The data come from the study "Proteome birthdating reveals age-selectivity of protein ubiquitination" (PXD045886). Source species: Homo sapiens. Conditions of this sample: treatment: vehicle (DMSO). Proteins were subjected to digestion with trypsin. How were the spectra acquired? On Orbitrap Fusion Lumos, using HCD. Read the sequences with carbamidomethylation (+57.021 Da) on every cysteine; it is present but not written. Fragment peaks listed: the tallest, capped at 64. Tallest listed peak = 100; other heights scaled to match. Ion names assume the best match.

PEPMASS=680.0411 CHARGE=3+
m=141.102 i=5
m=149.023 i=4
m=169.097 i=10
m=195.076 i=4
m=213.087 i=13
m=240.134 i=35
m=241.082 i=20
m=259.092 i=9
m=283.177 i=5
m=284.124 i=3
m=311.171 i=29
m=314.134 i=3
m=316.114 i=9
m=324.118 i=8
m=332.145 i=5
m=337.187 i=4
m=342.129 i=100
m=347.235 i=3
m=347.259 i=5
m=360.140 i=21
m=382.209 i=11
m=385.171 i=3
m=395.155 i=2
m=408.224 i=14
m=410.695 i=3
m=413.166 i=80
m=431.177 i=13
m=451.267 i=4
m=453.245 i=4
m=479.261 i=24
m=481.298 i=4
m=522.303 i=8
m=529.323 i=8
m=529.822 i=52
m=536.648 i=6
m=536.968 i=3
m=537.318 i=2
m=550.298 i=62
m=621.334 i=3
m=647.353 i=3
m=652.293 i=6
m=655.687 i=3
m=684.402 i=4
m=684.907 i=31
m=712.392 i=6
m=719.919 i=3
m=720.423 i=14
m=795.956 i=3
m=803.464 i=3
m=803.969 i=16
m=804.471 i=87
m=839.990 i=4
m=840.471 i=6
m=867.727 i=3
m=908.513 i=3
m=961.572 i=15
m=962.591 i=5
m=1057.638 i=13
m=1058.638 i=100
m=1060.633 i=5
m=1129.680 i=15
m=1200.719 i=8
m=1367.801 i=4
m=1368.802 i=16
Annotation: no ion series assigned
Rank 1: no peptide assigned
Observed mass: 2037.101 Da